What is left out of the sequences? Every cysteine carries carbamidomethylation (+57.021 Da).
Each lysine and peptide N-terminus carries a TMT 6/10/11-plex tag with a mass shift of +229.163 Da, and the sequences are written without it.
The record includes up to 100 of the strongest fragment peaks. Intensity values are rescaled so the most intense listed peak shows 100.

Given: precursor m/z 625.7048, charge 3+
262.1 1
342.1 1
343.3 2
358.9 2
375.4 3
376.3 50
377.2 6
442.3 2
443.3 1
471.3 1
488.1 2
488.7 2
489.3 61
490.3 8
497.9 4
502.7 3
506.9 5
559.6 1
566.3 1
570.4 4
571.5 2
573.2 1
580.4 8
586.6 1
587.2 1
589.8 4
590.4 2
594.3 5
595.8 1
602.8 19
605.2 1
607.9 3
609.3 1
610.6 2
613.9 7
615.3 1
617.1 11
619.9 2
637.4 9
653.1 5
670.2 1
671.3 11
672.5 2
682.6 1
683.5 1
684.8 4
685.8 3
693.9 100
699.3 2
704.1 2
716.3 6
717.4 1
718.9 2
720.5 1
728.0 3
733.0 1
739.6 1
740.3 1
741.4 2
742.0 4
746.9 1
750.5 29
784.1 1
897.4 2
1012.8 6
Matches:
  IVQTPEDFNLLK [99%]
Formula: C81[13C]8H145N17[15N]2O24; Theoretical neutral mass: 1874.0919 Da; Precursor mass error: +0.4 ppm; Share of listed intensity explained: 75%; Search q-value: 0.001; From protein: Biotin--protein ligase (HLCS, P50747); Position in protein: 343-354; Measured neutral mass: 1874.093 Da; Cleavage: one end was not made by the enzyme; Order taken from the database: I1-Q3, P5-D7
Labelled peaks:
ion	m/z
b10^2+	693.9
y2	489.3
y1	376.3
b11^2+ or b5-18	750.5
y8^2+	602.8
b4	671.3
b9^2+	637.4
y2 isotope	490.3
b8^2+	580.4
y1 isotope	377.2
y4	716.3
b7^2+	506.9
b7-18^2+	497.9
b10-18^2+	684.8
b3	570.4
b11-18^2+	741.4
b3 isotope	571.5
y4 isotope	717.4

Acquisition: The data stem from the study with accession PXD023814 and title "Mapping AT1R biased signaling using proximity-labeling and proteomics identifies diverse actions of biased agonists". The sample was taken from Homo sapiens. Sample conditions: material: cells (streptavidin-enriched proximity-labeled proteins); genotype: doxycycline-inducible AT1R-APEX overexpression; extract: biotin-streptavidin enrichment; method: TMT multiplexed labeling, Orbitrap. The enzyme used for digestion was trypsin. Fragmentation used: CID. Expect fragment mass errors of up to 0.5 m/z.